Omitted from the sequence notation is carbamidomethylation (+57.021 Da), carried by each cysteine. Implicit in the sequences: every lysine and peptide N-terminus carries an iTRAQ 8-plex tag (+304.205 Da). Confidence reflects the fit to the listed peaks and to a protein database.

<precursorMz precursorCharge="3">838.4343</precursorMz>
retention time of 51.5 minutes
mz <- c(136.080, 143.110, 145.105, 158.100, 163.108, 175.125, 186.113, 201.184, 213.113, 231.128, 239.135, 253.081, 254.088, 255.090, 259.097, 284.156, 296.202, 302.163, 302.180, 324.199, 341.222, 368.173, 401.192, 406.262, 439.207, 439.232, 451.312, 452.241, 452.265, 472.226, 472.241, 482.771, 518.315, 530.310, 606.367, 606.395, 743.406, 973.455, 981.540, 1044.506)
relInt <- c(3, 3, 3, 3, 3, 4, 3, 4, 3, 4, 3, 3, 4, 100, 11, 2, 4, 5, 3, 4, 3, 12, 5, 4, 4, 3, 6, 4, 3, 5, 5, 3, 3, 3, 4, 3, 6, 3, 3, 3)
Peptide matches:
1. TSIFQTALDTSADDAAAAAAAAR 90%
Mods: only the fixed ones
Formula: C99[13C]7H173N30[15N]O39
Theoretical neutral mass: 2512.2712 Da
Explained intensity: 9%
Bonds covered: 6 of 22
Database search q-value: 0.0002
From protein: ABC transporter domain-containing protein (Ahy_A07g036212, A0A445CFI4)
Species: Arachis hypogaea
Labelled peaks: 406.262 = b1+, 530.310 = y6+, 606.367 = b3+, 743.406 = y9+, 973.455 = y11+, 1044.506 = y12+

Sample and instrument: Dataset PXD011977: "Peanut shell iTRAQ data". In terms of species, the sample is from Arachis hypogaea. Digest: trypsin. Tandem mass spectra were obtained on TripleTOF 5600.